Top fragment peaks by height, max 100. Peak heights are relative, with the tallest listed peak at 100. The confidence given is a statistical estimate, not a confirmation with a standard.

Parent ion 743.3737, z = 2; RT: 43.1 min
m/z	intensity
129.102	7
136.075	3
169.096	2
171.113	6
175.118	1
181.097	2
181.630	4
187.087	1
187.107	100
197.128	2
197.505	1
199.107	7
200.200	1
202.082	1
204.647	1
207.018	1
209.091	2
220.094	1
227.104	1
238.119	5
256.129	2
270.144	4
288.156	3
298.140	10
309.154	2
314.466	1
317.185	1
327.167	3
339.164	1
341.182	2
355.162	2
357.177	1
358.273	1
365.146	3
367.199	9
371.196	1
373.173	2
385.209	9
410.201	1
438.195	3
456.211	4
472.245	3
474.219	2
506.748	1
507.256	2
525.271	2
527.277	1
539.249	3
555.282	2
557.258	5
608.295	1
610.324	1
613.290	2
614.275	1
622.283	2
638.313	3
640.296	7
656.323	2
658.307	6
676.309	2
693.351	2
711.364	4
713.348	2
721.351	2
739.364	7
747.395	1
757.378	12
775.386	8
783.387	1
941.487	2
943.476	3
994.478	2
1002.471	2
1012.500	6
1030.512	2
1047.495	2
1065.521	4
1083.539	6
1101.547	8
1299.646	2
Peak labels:
y2+ +PA 187.107
y3+ +T 288.156
y4+ +P 385.209
y8+ 711.364
b2+ +VP 197.128
b4+ +SS 371.196
b5+ +T 472.245
b8+ +TTT 775.386
b10+ +PA 943.476
b11+ +S 1030.512
b12+ +A 1101.547
b14+ +PT 1299.646
y2-H2O+ 169.096
y3-H2O+ 270.144
y4-H2O+ 367.199
y6-H2O+ 525.271
y8-H2O+ 693.351
b6-H2O+ 555.282
b7-H2O+ 656.323
b8-H2O+ 757.378
b11-H2O+ 1012.500
b12-H2O+ 1083.539
a8+ 747.395
TP-CO internal 171.113
TP-H2O internal 181.097
TP internal 199.107
PAS-H2O internal 238.119
PAS internal 256.129
PASA internal 327.167
TPAS internal 357.177
PSST internal 373.173
PSSTT internal 474.219
Likeliest peptide: VPSSTTTTPASAPTPA, 99%
Elemental formula: C63H104N16O25
Share of listed intensity explained: 64%
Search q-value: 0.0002
Precursor neutral mass: 1484.733 Da
Termini: one end was not made by the enzyme

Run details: Sample origin: Arabidopsis thaliana. Conditions of this sample: genotype: DCS2 overexpression (YFP tag); treatment: immunoprecipitation bait DCS2 (YFP tag). Proteins were digested with trypsin. Fragment spectra were generated by HCD and measured on Orbitrap Fusion.